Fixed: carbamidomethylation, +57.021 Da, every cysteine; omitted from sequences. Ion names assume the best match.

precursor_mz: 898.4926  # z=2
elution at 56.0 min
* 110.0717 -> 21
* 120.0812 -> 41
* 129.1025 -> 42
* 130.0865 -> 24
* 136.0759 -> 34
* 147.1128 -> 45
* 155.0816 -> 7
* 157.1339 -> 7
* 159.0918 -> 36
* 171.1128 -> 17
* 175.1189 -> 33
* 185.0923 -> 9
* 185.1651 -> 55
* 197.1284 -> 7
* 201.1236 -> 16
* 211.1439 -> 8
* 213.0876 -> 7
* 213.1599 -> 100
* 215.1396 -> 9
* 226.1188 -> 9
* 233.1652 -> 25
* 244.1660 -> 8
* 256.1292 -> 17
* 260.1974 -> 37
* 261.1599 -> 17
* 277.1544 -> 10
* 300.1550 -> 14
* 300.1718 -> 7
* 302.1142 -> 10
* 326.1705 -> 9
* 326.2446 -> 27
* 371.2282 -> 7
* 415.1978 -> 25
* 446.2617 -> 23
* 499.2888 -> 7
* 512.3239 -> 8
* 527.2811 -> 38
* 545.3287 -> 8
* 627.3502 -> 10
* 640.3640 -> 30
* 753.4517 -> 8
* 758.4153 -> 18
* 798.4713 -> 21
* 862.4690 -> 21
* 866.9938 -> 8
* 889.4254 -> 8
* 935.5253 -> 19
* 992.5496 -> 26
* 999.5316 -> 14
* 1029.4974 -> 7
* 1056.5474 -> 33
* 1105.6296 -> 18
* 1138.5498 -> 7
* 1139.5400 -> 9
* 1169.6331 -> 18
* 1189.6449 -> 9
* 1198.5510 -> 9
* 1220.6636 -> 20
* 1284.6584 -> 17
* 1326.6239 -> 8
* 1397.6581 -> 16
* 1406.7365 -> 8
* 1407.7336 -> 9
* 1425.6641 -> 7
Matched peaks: 213.1599 b2, 185.1651 a2, 147.1128 y1, 129.1025 y1-H2O, 260.1974 y2, 159.0918 W immonium, 1056.5474 y10, 326.2446 b3, 992.5496 y10-CH4SO, 415.1978 internal-LWD, 130.0865 y1-NH3, 446.2617 y4, 798.4713 y8-CH4SO, 110.0717 H immonium, 862.4690 y8, 1220.6636 y12-CH4SO, 935.5253 y9-CH4SO, 1169.6331 y11, 1105.6296 y11-CH4SO, 171.1128 internal-IG, 1284.6584 y12, 999.5316 y9, 300.1550 internal-GEL, 627.3502 b5, 302.1142 internal-WD, 1407.7336 b13, 512.3239 b4, 1406.7365 y13-CH4SO, 545.3287 y5, 371.2282 y3-H2O, 300.1718 internal-LW
Interpretation: VLLWDIGHGLM(+15.99)VGELK [0.99]
Cleavages seen: 12 of 15 | Taxon: Homo sapiens

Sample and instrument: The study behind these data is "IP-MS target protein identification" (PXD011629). The protease here was trypsin. Ion dissociation was performed by HCD.